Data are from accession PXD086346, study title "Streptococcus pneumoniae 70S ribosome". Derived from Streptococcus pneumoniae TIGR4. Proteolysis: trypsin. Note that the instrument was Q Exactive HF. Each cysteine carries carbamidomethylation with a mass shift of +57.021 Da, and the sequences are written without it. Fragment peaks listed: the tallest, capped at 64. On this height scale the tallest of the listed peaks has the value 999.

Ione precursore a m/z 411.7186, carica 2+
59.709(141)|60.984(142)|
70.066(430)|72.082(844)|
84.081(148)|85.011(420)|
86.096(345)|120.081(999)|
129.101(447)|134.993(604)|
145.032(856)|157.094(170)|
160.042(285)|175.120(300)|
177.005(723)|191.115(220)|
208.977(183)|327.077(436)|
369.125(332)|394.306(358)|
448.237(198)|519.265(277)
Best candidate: VGFALCR 95%
Elemental formula: C36H59N11O9S
Calculated mass: 821.4218 Da
Precursor mass error: +1.0 ppm
Source protein: Trk system potassium uptake protein TrkA (SP_0480, A0A0H2UNN9)
Neutral mass: 821.423 Da
Fragment ions: {"immonium V": 72.082, "immonium L/I": 86.096, "immonium F": 120.081, "a2": 129.101, "y1": 175.120, "y3": 448.237, "y4": 519.265}